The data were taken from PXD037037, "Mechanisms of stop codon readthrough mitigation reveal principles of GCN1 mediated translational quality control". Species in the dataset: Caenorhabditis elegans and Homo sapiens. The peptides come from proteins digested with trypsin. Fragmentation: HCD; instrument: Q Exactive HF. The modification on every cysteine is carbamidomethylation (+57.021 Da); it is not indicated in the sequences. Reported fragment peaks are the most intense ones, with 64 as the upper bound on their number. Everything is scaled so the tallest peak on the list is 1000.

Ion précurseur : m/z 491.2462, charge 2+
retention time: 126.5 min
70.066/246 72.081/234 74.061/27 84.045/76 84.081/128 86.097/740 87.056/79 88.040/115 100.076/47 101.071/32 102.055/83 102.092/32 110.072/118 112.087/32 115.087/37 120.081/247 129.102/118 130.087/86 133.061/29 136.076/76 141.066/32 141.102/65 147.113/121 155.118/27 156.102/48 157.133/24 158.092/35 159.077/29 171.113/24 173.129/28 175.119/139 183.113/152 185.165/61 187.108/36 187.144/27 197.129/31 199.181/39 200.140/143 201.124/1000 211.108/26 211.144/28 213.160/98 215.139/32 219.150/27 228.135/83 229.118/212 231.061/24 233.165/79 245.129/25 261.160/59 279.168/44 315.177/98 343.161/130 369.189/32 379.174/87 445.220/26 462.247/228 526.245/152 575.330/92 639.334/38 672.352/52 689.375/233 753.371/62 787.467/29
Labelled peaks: y1 +R 175.119, y3 +GM[Oxidation] 379.174, y4 +F 526.245, y5 +L 639.334, y6 +N 753.371, b2 +DI 229.118, b3 +N 343.161, y1-17 158.092, y3-64 315.177, y4-64 462.247, y5-64 575.330, y6-64 689.375, b2-18 211.108, a1 88.040, a2 201.124, internal IN-28 200.140, internal IN 228.135, internal LF-28 233.165, internal LF 261.160, immonium L/I 86.097, immonium N 87.056, immonium R-17 112.087, immonium F 120.081
Top hit: DINLFGM[Oxidation]R
Confidence in the match: very strong, 99%
Modified residues: oxidation on M7
Theoretical neutral mass: 980.4750 Da
Bond coverage: 5 of 7
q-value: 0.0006